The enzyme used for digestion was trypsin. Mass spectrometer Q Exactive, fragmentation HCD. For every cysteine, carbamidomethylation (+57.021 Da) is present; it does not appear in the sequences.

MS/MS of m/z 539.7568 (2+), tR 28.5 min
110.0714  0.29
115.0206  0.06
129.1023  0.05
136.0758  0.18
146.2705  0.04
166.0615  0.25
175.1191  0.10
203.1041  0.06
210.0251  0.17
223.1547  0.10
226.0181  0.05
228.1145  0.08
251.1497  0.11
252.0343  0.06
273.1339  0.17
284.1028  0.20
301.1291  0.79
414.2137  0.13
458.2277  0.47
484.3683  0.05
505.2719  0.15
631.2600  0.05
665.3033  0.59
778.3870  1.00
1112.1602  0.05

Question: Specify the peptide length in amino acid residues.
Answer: The peptide is 9 residues long.

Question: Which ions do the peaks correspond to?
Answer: 175.1191 is y1 +R, 505.2719 is y5, 665.3033 is y6 +C, 778.3870 is y7 +L, 458.2277 is y8²⁺ +H, 301.1291 is b2 +YH, 414.2137 is b3 +L, 273.1339 is a2, 223.1547 is int(HL-CO), 251.1497 is int(HL), 110.0714 is immonium H, 136.0758 is immonium Y

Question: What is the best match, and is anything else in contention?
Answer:
  YHLCSAATR	0.99

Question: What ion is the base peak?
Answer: The signal at m/z 778.3870 corresponds to y7, namely the last 7 residues (LCSAATR), charge 1+.

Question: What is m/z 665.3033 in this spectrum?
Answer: The peak at m/z 665.3033 is assigned to y6, which represents the last 6 residues (CSAATR), charge 1+.

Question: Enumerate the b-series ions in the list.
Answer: b2 and b3.

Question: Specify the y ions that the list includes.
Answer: y1, y5, y6, y7 and y8.